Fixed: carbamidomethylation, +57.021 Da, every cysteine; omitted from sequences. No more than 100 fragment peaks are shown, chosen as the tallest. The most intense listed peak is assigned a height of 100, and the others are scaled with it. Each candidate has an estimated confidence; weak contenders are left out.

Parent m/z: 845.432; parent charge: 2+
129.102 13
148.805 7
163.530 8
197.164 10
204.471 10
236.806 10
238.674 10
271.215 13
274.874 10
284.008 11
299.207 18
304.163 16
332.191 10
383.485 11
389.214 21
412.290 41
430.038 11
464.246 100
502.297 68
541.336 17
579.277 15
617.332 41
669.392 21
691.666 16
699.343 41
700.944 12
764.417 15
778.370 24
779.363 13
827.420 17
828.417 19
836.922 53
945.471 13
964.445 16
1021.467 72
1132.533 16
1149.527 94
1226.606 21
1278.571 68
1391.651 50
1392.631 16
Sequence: KGILEQGWQADSTTR
Match probability: 99%
Next best: none
Chemical formula: C72H116N22O25 | Bond coverage: 8 of 14 | From protein: COP9 signalosome complex subunit 8 (COPS8, Q99627) | Location: 146-160 | Species: Homo sapiens | Residues whose order the peaks leave open: K1-I3, Q9-A10, S12-R15
Ions assigned: a3 (271.215) | b3 (299.207) | b4 (412.290) | y4 (464.246) | b5 (541.336) | y5 (579.277) | b6 (669.392) | b13-NH3^2 (699.343) | y7 (778.370) | precursor-NH3^2 (836.922) | y8 (964.445) | y9 (1021.467) | y10 (1149.527) | b11 (1226.606) | y11 (1278.571) | y12 (1391.651)

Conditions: The sample comes from Homo sapiens. Fragmented using HCD.